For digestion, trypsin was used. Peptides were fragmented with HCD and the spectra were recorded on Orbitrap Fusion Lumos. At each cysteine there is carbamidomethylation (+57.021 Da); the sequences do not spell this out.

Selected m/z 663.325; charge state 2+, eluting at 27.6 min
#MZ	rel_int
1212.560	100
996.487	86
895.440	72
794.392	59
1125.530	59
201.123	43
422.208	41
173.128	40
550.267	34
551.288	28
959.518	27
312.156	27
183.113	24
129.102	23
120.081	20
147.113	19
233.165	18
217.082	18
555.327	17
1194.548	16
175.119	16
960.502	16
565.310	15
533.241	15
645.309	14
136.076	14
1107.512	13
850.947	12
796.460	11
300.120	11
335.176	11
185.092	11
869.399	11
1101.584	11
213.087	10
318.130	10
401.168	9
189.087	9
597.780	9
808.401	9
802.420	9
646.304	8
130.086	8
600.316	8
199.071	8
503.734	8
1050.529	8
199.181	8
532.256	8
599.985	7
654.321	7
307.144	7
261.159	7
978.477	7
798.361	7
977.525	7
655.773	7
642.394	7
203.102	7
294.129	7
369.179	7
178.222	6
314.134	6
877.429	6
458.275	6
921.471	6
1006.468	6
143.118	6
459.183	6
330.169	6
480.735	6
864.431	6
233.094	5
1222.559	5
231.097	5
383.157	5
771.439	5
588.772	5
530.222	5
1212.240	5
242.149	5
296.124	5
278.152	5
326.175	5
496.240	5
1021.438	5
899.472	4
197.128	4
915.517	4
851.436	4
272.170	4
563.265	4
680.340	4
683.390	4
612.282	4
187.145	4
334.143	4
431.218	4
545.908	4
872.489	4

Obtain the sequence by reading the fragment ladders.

Precursor record: m/z 663.325 | charge 2+ | neutral mass 1324.635 Da.

y series, C-terminal residue first, counted from water plus a proton (19.018):
y1 147.113: +128.095 = K
y2 278.152: +131.039 = M
y3 335.176: +57.024 = G
y4 422.208: +87.032 = S
y5 550.267: +128.059 = Q
y7 794.392: +244.125 = possibly F + P, or L/I + M
y8 895.440: +101.048 = T
y9 996.487: +101.047 = T
y10 1125.530: +129.043 = E
y11 1212.560: +87.030 = S
Beyond the last y ion, up to the whole peptide (MH+): 113.08 = L/I

The b ions, taken from the N-terminus, build up from a proton (1.007):
b2 201.123: +200.116 = possibly L/I + S, or T + V
b3 330.169: +129.046 = E
b4 431.218: +101.049 = T
b5 532.256: +101.038 = T

Reading, N- to C-terminus: LSETT[244.125]QSGMK (unresolved stretches are given as masses). Mass does not tell L from I, so L stands for either.

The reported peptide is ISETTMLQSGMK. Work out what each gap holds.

Gap 244.125 -> ML (244.125)
The peptide's calculated mass is 1324.637 Da.

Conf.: secure
Fragment ions: 129.102 = y1-H2O, 130.086 = y1-NH3, 147.113 = y1, 173.128 = a2, 183.113 = b2-H2O, 185.092 = int. TT-H2O, 189.087 = int. SE-CO, 199.071 = int. SE-H2O, 201.123 = b2, 203.102 = int. TT, 213.087 = int. ET-H2O, 217.082 = int. SE, 231.097 = int. ET, 233.094 = int. TM, 242.149 = int. LQ, 278.152 = y2, 300.120 = int. SET-H2O, 312.156 = b3-H2O, 318.130 = int. SET, 330.169 = b3, 334.143 = int. TTM, 335.176 = y3, 422.208 = y4, 431.218 = b4, 532.256 = b5, 533.241 = y5-NH3, 550.267 = y5, 563.265 = y10++, 597.780 = y11-H2O++, 654.321 = precursor-H2O++, 794.392 = y7, 877.429 = y8-H2O, 895.440 = y8, 978.477 = y9-H2O, 996.487 = y9, 1107.512 = y10-H2O, 1125.530 = y10, 1194.548 = y11-H2O, 1212.560 = y11